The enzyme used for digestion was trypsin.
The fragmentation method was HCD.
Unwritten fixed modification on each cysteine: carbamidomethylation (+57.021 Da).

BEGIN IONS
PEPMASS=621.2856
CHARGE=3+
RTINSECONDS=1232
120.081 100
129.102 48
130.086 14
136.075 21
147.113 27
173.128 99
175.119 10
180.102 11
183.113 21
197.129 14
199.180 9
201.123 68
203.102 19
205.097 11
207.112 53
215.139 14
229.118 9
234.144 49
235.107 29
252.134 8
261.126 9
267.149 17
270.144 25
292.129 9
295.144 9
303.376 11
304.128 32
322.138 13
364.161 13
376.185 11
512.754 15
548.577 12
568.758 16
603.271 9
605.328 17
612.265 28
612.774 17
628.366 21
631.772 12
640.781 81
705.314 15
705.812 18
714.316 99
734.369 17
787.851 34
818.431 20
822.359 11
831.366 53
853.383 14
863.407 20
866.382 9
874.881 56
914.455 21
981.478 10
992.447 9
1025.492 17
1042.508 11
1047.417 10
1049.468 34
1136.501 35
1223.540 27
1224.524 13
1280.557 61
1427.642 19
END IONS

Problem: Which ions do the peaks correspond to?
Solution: 147.113 y1 +K, 234.144 y2 +S, 605.328 y5 +NKE, 734.369 y6 +E, 863.407 y7 +E, 992.447 y8 +E, 1049.468 y9 +G, 1136.501 y10 +S, 568.758 y10++, 1223.540 y11 +S, 612.265 y11++, 1280.557 y12 +G, 640.781 y12++, 1427.642 y13 +F, 714.316 y13++, 787.851 y14++ +F, 831.366 y15++ +S, 874.881 y16++ +S, 201.123 b2 +IS, 129.102 y1-H2O, 130.086 y1-NH3, 603.271 y11-H2O++, 631.772 y12-H2O++, 705.314 y13-H2O++, 705.812 y13-NH3++, 822.359 y15-H2O++, 183.113 b2-H2O, 270.144 b3-H2O, 173.128 a2, 205.097 internal FG, 207.112 internal SF-CO, 235.107 internal SF, 267.149 internal FF-CO, 292.129 internal FGS, 295.144 internal FF, 304.128 internal SSF-H2O, 322.138 internal SSF, 120.081 F immonium

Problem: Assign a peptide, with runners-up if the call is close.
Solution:
1. ISSFFGSSGEEENKESK, high

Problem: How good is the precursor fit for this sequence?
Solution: Error in ppm: -1.5 (calculated m/z 621.2865).

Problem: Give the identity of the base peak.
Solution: Assignment for m/z 120.081: F immonium, i.e. the immonium ion of phenylalanine.

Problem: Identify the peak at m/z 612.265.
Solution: m/z 612.265 is y11++: the last 11 residues (SSGEEENKESK), charge 2+.